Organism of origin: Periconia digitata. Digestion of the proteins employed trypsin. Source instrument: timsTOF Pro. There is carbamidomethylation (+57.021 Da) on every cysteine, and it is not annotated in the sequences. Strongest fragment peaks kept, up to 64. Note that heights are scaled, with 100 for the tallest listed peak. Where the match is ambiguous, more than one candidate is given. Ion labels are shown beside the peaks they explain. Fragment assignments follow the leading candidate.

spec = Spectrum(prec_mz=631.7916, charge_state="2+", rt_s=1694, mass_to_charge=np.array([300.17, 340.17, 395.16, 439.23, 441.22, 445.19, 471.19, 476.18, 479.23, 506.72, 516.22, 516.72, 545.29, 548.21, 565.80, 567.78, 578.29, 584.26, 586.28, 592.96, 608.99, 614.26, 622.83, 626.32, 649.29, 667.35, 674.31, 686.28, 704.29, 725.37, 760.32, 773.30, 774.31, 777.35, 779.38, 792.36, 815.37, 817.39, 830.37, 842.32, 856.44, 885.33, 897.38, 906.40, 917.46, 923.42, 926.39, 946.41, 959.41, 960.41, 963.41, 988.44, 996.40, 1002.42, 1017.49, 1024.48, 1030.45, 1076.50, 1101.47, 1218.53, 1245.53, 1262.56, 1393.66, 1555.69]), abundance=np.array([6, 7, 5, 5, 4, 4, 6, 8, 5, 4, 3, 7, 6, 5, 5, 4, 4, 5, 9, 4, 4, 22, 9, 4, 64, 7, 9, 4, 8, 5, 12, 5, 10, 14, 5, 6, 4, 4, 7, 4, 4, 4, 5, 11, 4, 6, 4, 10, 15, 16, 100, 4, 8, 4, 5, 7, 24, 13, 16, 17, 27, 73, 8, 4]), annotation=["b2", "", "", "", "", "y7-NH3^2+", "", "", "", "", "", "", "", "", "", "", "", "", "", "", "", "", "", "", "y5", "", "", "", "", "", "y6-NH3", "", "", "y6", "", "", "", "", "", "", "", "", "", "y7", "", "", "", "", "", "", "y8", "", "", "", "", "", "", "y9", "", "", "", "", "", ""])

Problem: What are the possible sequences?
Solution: WLGEQPFDDR
Probability: 99%
Next best: -